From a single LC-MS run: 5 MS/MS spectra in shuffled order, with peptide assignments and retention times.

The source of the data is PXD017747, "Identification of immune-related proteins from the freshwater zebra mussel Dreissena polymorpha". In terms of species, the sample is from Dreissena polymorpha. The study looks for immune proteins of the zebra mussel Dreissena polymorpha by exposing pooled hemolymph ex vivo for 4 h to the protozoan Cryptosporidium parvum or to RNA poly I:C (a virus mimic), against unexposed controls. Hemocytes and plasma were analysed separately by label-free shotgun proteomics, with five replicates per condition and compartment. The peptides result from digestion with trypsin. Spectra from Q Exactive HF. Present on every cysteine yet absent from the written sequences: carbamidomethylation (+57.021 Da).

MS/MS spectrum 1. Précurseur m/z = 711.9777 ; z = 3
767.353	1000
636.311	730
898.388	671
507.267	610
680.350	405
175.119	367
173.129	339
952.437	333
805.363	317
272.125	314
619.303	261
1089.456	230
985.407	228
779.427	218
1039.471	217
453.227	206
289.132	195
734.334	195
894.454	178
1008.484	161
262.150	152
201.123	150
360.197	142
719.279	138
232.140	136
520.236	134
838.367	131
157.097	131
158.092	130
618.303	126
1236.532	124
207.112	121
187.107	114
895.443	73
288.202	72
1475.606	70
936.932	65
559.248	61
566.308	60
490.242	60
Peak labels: 175.119 (y1 +R), 232.140 (y2 +G), 360.197 (y3 +Q), 507.267 (y4 +F), 636.311 (y5 +E), 767.353 (y6 +M), 898.388 (y7 +M), 1475.606 (y14), 157.097 (b2 +VG), 272.125 (b3 +D), 1089.456 (b12), 1236.532 (b13 +F), 158.092 (y1-NH3), 490.242 (y4-NH3), 618.303 (y5-H2O), 289.132 (internal CK)
Likeliest peptide: VGDVCKGDSGGGFMMEFQGR
Certainty: 99%
RT (min): 61.0

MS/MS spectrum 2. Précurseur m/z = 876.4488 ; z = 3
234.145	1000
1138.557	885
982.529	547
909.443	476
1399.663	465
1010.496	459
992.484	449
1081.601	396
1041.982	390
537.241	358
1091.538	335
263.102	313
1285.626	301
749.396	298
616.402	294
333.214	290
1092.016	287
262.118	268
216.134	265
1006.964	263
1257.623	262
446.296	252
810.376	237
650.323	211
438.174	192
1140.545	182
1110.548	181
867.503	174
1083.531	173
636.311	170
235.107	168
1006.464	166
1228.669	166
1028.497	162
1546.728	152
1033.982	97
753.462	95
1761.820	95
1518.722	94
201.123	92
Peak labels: 234.145 (y2 +SK), 333.214 (y3 +V), 446.296 (y4 +L), 616.402 (y6 +AV), 753.462 (y7 +H), 867.503 (y8 +N), 982.529 (y9 +D), 1081.601 (y10 +V), 1228.669 (y11 +F), 263.102 (b2 +FD), 810.376 (b6), 909.443 (b7 +V), 1010.496 (b8 +T), 1138.557 (b9 +Q), 1285.626 (b10 +F), 1399.663 (b11 +N), 1546.728 (b12 +F), 1006.464 (b16++), 1041.982 (b17++ +A), 216.134 (y2-H2O), 992.484 (b8-H2O), 235.107 (a2), 1257.623 (a10), 201.123 (internal VT), 262.118 (internal FN), 438.174 (internal DNHA), 537.241 (internal QFNF), 1006.964 (b16++ isotope)
Likeliest peptide: FDIYRDVTQFNFVDNHAVLVSK
Certainty: 99%
RT (min): 78.1

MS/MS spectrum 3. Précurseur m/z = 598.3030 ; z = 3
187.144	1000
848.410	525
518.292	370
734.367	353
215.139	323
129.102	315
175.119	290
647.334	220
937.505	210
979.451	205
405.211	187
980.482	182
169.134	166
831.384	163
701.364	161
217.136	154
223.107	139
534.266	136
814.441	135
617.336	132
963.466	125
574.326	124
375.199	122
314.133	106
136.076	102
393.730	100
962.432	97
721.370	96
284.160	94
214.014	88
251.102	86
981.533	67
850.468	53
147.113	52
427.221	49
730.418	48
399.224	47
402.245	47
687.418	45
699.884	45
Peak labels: 175.119 (y1 +R), 405.211 (y3 +TE), 518.292 (y4 +L), 647.334 (y5 +E), 734.367 (y6 +S), 848.410 (y7 +N), 979.451 (y8 +M), 129.102 (b2++ +KK), 701.364 (b6), 814.441 (b7 +I), 831.384 (y7-NH3), 962.432 (y8-NH3), 187.144 (internal LT-CO), 215.139 (internal LT), 314.133 (internal PSE), 427.221 (internal PSEI)
Likeliest peptide: KKMPSEIMNSELTER
Certainty: 99%
RT (min): 37.4

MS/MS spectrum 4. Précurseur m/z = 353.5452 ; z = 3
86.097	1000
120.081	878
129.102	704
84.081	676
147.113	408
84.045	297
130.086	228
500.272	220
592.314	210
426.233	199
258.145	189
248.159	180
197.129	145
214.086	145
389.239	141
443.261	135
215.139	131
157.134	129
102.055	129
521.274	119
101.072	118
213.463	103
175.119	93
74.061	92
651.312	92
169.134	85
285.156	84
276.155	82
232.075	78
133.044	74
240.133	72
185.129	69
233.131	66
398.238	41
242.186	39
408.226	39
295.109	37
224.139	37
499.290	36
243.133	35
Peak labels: 147.113 (y1 +K), 74.061 (y1++), 276.155 (y2 +E), 389.239 (y3 +L), 242.186 (b2 +KL), 443.261 (b4 +SN), 129.102 (y1-H2O), 130.086 (y1-NH3), 258.145 (y2-H2O), 499.290 (y4-H2O), 500.272 (y4-NH3), 426.233 (b4-NH3), 84.045 (imm(E-H2O)), 84.081 (imm(K-NH3)), 86.097 (imm(L/I)), 101.072 (imm(Q)), 102.055 (imm(E))
Likeliest peptide: KLSNVQLEK
Certainty: 99%
RT (min): 23.8

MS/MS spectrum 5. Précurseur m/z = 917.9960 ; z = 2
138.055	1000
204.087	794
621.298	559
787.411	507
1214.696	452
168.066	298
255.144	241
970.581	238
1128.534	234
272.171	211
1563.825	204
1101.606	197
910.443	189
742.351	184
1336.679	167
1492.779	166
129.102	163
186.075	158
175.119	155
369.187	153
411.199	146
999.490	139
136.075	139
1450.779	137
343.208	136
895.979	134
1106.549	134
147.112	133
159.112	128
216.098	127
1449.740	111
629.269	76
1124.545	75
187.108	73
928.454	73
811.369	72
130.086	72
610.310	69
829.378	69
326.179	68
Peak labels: 175.119 (y1 +R), 272.171 (y2 +P), 970.581 (y9), 1101.606 (y10 +M), 1214.696 (y11 +L), 1492.779 (y13 +YD), 187.108 (b2 +SV), 343.208 (b3 +R), 621.298 (b5 +YD), 1124.545 (b10), 1336.679 (b12 +LV), 1563.825 (b14 +IN), 255.144 (y2-NH3), 369.187 (y3-NH3), 326.179 (b3-NH3), 610.310 (b11-H2O++), 159.112 (a2), 136.075 (imm(Y))
Likeliest peptide: SVRYDLMGTTLVINPR
Certainty: 99%
Probably co-isolated: AYHEQLSVAEITNACFEPANQMVK, charge 3, m/z 917.43; its peaks: 147.112 (y1), 629.269 (b5), 742.351 (b6), 787.411 (y7), 829.378 (b7), 928.454 (b8), 999.490 (b9), 1128.534 (b10)
RT (min): 71.5